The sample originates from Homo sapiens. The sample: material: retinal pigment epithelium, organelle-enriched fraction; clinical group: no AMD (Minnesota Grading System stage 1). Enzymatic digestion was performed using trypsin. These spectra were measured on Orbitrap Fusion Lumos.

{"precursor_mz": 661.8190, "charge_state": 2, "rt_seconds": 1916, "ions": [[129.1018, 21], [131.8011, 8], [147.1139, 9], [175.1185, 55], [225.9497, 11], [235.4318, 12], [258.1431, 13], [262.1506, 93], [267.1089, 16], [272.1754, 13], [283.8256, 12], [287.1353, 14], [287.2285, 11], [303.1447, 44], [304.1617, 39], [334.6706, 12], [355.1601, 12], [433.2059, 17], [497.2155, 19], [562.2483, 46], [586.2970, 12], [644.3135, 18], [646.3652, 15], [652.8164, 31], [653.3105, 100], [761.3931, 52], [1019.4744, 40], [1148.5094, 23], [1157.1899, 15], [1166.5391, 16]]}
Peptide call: RVSFGVDEEER (secure, 99%)
Calculated monoisotopic mass: 1321.6262 Da | Precursor error: -2.1 ppm | Bonds covered: 6 of 10 | Protein's organism: Homo sapiens | Measured neutral mass: 1321.623 Da
Ion assignments: [(653.3105, "parent-NH3++"), (175.1185, "y1"), (761.3931, "b7"), (562.2483, "y4"), (1019.4744, "b9"), (304.1617, "y2"), (652.8164, "parent-H2O++"), (1148.5094, "b10"), (433.2059, "y3"), (1166.5391, "y10"), (646.3652, "b6"), (287.1353, "y2-NH3")]